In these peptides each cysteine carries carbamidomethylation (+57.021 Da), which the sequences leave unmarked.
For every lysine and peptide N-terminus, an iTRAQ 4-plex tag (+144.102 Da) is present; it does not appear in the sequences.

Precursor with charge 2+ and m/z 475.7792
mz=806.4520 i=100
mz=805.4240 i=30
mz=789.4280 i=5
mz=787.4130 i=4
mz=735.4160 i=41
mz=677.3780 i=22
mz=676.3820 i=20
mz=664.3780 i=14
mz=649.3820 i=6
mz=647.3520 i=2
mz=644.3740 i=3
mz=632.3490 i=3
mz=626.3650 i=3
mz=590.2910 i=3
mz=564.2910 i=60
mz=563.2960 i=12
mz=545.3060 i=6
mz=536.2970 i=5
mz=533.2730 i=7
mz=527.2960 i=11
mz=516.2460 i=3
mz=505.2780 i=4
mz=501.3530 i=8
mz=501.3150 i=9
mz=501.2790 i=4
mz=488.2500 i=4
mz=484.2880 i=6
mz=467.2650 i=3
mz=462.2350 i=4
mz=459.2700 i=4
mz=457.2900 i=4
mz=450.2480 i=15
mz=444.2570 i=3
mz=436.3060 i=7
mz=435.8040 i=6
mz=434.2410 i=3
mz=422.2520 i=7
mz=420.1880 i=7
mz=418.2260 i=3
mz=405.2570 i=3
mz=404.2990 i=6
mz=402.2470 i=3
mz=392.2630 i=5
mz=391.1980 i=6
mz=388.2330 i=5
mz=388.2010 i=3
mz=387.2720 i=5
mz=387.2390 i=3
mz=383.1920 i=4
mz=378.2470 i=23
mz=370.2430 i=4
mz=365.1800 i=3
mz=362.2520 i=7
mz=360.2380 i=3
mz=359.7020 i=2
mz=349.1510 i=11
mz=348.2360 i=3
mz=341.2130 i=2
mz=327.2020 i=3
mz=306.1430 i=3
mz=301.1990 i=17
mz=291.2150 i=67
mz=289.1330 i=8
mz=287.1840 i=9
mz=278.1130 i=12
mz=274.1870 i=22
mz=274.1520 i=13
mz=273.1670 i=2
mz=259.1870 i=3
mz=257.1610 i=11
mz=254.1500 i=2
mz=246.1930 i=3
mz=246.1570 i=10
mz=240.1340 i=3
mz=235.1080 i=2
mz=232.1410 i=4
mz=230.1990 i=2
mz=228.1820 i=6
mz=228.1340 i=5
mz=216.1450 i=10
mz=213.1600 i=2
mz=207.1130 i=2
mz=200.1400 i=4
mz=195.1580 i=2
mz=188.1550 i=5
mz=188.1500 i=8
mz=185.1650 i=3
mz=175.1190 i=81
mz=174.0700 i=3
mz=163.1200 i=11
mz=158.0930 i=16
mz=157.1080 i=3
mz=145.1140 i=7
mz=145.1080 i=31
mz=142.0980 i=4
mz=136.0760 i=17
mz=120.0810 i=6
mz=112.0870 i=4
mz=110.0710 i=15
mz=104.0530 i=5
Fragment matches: 112.0870 (imm. R-17); 136.0760 (imm. Y); 145.1080 (cleaved tag); 157.1080 (y1-18); 158.0930 (y1-17); 175.1190 (y1); 188.1500 (a1); 216.1450 (b1); 257.1610 (y2-17); 259.1870 (a2); 274.1870 (y2); 287.1840 (b2); 327.2020 (internal NLV); 349.1510 (internal AYN); 359.7020 (y6-17^2); 370.2430 (y3-17); 387.2720 (y3); 391.1980 (internal YNL); 422.2520 (a3); 450.2480 (b3); 462.2350 (internal AYNL); 467.2650 (prec-17^2); 484.2880 (y4-17); 501.3150 (y4); 536.2970 (a4); 564.2910 (b4); 647.3520 (y5-17); 649.3820 (a5); 664.3780 (y5); 677.3780 (b5); 735.4160 (y6)
Suggested sequence: AAYNLVR
How sure: 99%
Chemical formula: C40[13C]3H71N12[15N]O11 | Calculated mass: 949.5467 Da | Error: -3.0 ppm | Explained intensity: 44% | Neutral mass: 949.544 Da

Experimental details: The sample material stems from Mus musculus. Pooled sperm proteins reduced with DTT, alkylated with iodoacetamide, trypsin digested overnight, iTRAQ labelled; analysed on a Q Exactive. Proteins were proteolysed with trypsin. Source instrument: Q Exactive.